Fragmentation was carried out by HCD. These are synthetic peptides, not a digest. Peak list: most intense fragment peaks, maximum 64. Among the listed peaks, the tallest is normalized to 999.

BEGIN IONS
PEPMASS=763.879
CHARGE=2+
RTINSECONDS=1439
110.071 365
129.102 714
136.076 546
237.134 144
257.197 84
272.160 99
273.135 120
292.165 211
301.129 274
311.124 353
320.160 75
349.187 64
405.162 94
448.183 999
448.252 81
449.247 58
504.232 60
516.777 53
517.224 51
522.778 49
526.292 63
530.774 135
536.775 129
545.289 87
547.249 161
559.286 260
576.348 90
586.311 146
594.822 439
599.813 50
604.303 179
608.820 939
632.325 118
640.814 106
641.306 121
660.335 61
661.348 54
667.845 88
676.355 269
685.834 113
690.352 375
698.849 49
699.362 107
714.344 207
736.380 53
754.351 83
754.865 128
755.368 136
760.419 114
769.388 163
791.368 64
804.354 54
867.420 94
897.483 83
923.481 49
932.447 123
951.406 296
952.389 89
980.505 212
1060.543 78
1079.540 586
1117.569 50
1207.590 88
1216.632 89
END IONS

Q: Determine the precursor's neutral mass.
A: It is 1525.743 Da, since (m/z − 1.00728) × 2 gives that value.

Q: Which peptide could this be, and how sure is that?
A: VGYKKC[Carbamidomethyl]MLVHYE (near certain, 99%)

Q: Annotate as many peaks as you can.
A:
448.183	y(3)
608.820	b(10)^2
129.102	a(2)
136.076	immonium Y
690.352	b(11)^2
110.071	immonium H
311.124	y(2)
951.406	y(7)
301.129	internal-HY
980.505	b(8)
292.165	a(3)
714.344	y(11)^2
604.303	y(9)^2
547.249	y(4)
237.134	internal-VH
755.368	prec-NH3^2
273.135	internal-HY-CO
685.834	y(10)^2
405.162	internal-C[Carbamidomethyl]ML
867.420	b(7)
576.348	b(5)
1216.632	b(10)
1207.590	y(9)
257.197	internal-KK
448.252	b(4)
320.160	b(3)
791.368	y(6)
349.187	internal-GYK
660.335	y(5)
504.232	internal-C[Carbamidomethyl]MLV
736.380	b(6)
599.813	b(10)-H2O^2